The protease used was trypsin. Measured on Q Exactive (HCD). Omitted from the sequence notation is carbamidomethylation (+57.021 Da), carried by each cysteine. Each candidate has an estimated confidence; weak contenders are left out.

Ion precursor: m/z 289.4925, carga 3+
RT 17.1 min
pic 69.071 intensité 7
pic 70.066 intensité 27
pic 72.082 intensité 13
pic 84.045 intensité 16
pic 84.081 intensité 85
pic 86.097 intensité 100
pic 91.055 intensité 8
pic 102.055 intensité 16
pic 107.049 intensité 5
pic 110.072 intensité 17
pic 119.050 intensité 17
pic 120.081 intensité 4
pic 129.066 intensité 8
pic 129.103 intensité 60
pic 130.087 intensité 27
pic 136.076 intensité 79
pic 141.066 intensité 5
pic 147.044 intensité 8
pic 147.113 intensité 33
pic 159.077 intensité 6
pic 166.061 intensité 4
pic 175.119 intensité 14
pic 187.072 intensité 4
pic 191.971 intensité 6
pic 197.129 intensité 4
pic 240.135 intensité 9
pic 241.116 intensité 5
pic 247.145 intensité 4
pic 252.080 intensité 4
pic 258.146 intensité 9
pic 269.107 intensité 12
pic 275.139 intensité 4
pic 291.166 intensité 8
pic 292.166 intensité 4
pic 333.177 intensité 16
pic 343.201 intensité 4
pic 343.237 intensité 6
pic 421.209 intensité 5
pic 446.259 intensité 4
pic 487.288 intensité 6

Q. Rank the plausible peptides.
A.
#1 YKELGEK [95%]

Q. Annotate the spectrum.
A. E-H2O immonium 84.045 | K-NH3 immonium 84.081 | L/I immonium 86.097 | E immonium 102.055 | y1-H2O+ 129.103 | y1-NH3+ 130.087 | Y immonium 136.076 | y1+ 147.113 | internal-GE-CO 159.077 | internal-GE 187.072 | y2-H2O+ 258.146 | b2-NH3+ 275.139 | b2+ 292.166 | y3+ 333.177 | y6-H2O++ 343.201 | b3+ 421.209 | y4+ 446.259